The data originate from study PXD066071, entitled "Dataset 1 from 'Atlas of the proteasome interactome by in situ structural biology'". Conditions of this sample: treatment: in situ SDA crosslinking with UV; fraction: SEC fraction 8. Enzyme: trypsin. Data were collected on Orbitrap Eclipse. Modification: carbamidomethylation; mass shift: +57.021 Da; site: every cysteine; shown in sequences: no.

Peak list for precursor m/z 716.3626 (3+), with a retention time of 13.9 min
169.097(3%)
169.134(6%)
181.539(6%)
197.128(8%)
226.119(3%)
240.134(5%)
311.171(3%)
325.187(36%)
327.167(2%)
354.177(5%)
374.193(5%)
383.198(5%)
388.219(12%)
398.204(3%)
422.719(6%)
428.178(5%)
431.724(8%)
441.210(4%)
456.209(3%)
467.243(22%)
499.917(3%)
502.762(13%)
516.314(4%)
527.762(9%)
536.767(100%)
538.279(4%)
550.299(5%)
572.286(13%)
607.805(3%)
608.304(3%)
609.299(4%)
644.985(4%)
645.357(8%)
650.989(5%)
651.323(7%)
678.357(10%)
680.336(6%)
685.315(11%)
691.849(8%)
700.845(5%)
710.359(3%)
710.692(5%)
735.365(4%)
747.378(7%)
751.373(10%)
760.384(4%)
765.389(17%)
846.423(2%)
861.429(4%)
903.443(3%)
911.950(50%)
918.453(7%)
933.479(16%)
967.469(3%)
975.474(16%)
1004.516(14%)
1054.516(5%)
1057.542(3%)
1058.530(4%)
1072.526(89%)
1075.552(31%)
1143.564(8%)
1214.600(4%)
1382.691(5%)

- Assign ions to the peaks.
  388.219 (y4); 516.314 (y5); 645.357 (y6); 760.384 (y7); 861.429 (y8); 918.453 (y9); 975.474 (y10); 1072.526 (y11); 536.767 (y11 2+); 1143.564 (y12); 572.286 (y12 2+); 1214.600 (y13); 607.805 (y13 2+); 1382.691 (y15); 691.849 (y15 2+); 735.365 (y16 2+); 911.950 (y19 2+); 608.304 (y19 3+); 650.989 (y20 3+); 197.128 (b2); 325.187 (b3); 550.299 (b5); 678.357 (b6); 765.389 (b7); 933.479 (b9); 1004.516 (b10); 1075.552 (b11); 1054.516 (y11-H2O); 527.762 (y11-H2O 2+); 903.443 (y19-NH3 2+); 967.469 (y20-NH3 2+); 747.378 (b7-H2O); 1057.542 (b11-H2O); 1058.530 (b11-NH3); 169.134 (a2); 710.359 (prec-H2O 3+); 710.692 (prec-NH3 3+); 169.097 (PA internal); 226.119 (QP internal); 240.134 (PAA internal); 311.171 (PAAA internal); 327.167 (SPAA internal); 354.177 (QPQ internal); 428.178 (PGGTD internal); 441.210 (PQQS internal); 609.299 (PQQSPA internal); 651.323 (y20 3+ M+1)

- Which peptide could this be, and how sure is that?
  1. PVQPQQSPAAAPGGTDEKPSGK [99%]